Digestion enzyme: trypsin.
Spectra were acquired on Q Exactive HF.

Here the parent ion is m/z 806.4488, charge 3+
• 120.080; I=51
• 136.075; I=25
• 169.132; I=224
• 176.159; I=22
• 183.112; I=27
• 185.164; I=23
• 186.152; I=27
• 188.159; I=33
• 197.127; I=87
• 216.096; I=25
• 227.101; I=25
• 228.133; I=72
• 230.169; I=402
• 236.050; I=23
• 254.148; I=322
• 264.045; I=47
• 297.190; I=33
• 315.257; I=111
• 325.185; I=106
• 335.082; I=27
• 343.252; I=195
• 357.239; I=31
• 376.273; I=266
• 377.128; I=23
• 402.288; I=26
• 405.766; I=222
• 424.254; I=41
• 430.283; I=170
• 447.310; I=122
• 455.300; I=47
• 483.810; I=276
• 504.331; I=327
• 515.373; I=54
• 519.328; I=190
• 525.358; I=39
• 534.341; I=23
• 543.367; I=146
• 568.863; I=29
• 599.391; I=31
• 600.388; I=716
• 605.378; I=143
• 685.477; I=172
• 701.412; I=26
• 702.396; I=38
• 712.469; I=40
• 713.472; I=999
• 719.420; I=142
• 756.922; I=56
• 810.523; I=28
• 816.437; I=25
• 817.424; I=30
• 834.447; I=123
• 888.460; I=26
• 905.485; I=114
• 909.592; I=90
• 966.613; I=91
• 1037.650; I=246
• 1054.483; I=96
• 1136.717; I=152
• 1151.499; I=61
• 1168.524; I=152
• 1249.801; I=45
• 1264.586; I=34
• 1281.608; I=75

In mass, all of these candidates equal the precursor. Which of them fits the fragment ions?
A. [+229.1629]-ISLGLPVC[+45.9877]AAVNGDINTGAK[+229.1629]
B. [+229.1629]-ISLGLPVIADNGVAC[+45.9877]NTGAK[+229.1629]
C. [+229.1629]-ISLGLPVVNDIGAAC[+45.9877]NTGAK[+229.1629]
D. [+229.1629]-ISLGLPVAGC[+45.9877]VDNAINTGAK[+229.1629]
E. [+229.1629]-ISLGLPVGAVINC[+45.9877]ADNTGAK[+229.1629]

E; [+229.1629]-ISLGLPVGAVINC[+45.9877]ADNTGAK[+229.1629]. Matched fragment ions of the b and y series: 12 for A, 12 for B, 12 for C, 13 for D and 21 for E.

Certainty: 0.90
Fragment assignments:
- PV-28 internal, 169.132
- PV internal, 197.127
- NT internal, 216.096
- IN internal, 228.133
- cleaved tag, 230.169
- NC[+45.9877]-28 internal, 236.050
- PVG internal, 254.148
- NC[+45.9877] internal, 264.045
- a1, 315.257
- PVGA internal, 325.185
- NC[+45.9877]A internal, 335.082
- b1, 343.252
- y1, 376.273
- INC[+45.9877] internal, 377.128
- a2, 402.288
- PVGAV internal, 424.254
- b2, 430.283
- y2, 447.310
- y3, 504.331
- a3, 515.373
- b3-18, 525.358
- b3, 543.367
- b4, 600.388
- y4, 605.378
- a5, 685.477
- y5-18, 701.412
- y5-17, 702.396
- b5, 713.472
- y5, 719.420
- b6, 810.523
- y6-18, 816.437
- y6-17, 817.424
- y6, 834.447
- y7-17, 888.460
- y7, 905.485
- b7, 909.592
- b8, 966.613
- b9, 1037.650
- y8, 1054.483
- b10, 1136.717
- y9-17, 1151.499
- y9, 1168.524
- b11, 1249.801
- y10-17, 1264.586
- y10, 1281.608